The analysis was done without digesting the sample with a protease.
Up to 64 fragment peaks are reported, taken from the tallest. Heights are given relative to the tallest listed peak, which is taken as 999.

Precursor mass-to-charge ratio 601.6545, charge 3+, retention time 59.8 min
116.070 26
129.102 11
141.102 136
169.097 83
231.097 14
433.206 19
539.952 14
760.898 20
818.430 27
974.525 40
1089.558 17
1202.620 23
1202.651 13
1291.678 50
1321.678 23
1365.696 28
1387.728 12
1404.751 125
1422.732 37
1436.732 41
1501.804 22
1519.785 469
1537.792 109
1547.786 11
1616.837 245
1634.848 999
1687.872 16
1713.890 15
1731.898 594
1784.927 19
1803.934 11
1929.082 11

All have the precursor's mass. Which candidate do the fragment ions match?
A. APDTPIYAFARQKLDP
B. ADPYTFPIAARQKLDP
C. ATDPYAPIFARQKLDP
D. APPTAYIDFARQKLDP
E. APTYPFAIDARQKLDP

Best fit: D
For the b and y ions, the match counts are 7 for A, 4 for B, 5 for C, 12 for D and 7 for E.

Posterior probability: 99%
Ion assignments:
116.070	y1
231.097	y2
974.525	y8
1089.558	y9
1202.651	y10
1365.696	y11
1436.732	y12
1537.792	y13
1634.848	y14
1731.898	y15
169.097	b2
1687.872	b15
1519.785	y13-18
760.898	y13-17^2
1616.837	y14-18
1713.890	y15-18
141.102	a2
433.206	internal PTAY